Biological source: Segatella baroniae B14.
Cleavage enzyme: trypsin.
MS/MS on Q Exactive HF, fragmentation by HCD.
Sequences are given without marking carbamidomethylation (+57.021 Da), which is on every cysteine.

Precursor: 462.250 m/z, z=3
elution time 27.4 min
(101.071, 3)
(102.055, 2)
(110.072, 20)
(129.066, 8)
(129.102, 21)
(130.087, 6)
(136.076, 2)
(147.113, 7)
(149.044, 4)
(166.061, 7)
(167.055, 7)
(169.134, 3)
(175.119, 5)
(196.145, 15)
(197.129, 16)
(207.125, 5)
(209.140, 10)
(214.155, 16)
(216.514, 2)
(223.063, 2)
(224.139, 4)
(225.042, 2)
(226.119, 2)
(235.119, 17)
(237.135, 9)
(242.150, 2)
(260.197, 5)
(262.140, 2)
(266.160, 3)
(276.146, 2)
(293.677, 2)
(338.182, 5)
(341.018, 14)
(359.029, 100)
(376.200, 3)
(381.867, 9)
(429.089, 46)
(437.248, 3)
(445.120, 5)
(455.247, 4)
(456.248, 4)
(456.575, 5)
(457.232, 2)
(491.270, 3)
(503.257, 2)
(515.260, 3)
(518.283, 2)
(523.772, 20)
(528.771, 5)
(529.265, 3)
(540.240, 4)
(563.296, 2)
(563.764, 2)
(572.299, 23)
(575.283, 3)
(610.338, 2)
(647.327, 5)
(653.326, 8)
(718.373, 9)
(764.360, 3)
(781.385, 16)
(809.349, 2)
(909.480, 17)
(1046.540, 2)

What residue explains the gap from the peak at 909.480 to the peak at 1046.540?
For a gap of 137.060, the match is histidine (H), with residue mass 137.059.

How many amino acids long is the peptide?
11 residues.

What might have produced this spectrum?
1. QIPHKQESVYR: 99%

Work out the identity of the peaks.
y1 +R at 175.119 | y2 +Y at 338.182 | y3 +V at 437.248 | y5 +ES at 653.326 | y6 +Q at 781.385 | y7 +K at 909.480 | y7^2 at 455.247 | y8 +H at 1046.540 | y8^2 at 523.772 | y9^2 +P at 572.299 | y9^3 at 381.867 | b2 +QI at 242.150 | y6-NH3 at 764.360 | y8-NH3^2 at 515.260 | y9-H2O^2 at 563.296 | b2-H2O at 224.139 | b5-H2O^2 at 293.677 | a1 at 101.071 | a2 at 214.155 | prec-H2O^3 at 456.248 | prec-NH3^3 at 456.575 | int(PHKQ) at 491.270 | immonium E at 102.055 | immonium H at 110.072 | immonium Y at 136.076